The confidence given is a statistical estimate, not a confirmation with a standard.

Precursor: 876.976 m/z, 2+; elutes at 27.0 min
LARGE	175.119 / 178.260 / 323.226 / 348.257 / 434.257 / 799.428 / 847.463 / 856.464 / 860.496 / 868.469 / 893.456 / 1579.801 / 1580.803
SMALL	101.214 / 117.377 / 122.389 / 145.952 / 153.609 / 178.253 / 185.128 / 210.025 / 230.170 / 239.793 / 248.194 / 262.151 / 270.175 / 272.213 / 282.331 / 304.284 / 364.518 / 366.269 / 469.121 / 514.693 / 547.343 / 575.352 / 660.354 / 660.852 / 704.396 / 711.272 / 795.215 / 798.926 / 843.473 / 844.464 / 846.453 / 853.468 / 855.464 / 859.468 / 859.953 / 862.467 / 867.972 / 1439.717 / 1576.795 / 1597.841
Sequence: (+304.21)-EIGSSDREVLTSR
Certainty: high
PTMs: a TMTpro tag on the N-terminus; Theoretical neutral mass: 1751.9338 Da; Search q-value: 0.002
Matched peaks:
175.119	y1
262.151	y2
434.257	b1
547.343	b2
575.352	y5
660.354	y12 2+
704.396	y6
843.473	y7-NH3
860.496	y7
867.972	p-H2O 2+
868.469	p-NH3 2+
893.456	b6

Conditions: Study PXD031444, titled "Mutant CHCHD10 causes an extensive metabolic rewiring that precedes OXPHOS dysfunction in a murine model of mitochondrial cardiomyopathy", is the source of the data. The sample originates from Mus musculus. Protein digestion was performed with trypsin. MS2 spectra: HCD, acquired on Orbitrap Fusion Lumos.